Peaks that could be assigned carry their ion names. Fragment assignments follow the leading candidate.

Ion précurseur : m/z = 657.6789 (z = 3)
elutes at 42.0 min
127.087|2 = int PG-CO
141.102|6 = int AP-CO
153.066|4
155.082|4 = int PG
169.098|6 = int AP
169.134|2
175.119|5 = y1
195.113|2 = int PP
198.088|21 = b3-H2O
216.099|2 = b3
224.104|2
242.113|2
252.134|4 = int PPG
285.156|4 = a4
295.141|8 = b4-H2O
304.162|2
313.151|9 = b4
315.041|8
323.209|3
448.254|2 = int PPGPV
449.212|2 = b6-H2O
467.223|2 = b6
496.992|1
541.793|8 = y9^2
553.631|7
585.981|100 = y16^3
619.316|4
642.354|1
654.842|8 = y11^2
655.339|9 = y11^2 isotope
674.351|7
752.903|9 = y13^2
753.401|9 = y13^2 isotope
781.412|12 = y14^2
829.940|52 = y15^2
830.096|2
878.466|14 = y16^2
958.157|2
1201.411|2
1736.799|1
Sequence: GSAPPGPVPEGSIRIYSMR - good
Mods: none
Molecular formula: C86H139N25O26S
Calculated mass: 1970.0044 Da
Mass error: +5.3 ppm
Matched intensity: 85%
Bond coverage: 7 of 18
From protein: Glutathione S-transferase omega-1 (GSTO1, P78417)
Protein positions: 12-30
Taxon: Homo sapiens
Precursor neutral mass: 1970.015 Da

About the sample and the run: This sample is of Homo sapiens origin. The protease here was trypsin. Fragmentation = HCD.